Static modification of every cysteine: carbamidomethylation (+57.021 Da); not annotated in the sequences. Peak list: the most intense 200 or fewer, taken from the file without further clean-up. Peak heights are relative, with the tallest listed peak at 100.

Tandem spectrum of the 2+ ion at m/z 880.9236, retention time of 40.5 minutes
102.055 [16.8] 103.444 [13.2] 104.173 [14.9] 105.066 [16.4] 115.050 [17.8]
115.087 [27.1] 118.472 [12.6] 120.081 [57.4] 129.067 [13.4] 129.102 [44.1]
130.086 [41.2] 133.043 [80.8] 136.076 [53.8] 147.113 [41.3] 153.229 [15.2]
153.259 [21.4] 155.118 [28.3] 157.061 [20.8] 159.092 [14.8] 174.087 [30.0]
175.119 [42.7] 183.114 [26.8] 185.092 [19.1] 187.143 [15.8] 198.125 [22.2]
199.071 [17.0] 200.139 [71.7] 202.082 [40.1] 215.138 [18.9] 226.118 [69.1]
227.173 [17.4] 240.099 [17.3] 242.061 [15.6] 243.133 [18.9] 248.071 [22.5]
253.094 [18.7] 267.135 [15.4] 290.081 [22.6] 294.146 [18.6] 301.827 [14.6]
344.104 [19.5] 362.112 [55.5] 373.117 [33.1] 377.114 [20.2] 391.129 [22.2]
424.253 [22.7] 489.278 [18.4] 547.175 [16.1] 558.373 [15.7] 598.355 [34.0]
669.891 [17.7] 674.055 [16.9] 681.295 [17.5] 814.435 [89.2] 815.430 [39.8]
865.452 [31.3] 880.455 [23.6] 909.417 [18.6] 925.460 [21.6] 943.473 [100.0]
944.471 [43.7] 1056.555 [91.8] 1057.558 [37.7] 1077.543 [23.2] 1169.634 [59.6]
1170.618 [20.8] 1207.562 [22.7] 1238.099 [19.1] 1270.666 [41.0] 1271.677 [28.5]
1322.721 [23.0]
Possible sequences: {"CSEQSLIEFFNKMK": "99%"}
Formula: C77H121N19O24S2
Theoretical neutral mass: 1759.8273 Da
Matched intensity: 36%
Backbone bonds with an ion: 7 of 13
Observed mass: 1759.833 Da
Peak labels: 147.11 [y1+]; 814.44 [y6+]; 943.47 [y7+]; 1056.56 [y8+]; 1169.63 [y9+]; 248.07 [b2+]; 377.11 [b3+]; 129.10 [y1-H2O+]; 130.09 [y1-NH3+]; 925.46 [y7-H2O+]; 133.04 [a1+]; 102.06 [imm E]; 120.08 [imm F]; 944.47 [y7+ isotope]; 1057.56 [y8+ isotope]

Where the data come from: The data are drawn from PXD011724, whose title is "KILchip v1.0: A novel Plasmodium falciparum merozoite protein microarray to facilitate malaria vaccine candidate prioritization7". Sample details: organism: Plasmodium falciparum; strain: 3D7; material: purified recombinant protein; extract: in-solution trypsin/Lys-C digest. The digest was prepared with trypsin. Instrument for these spectra: Q Exactive.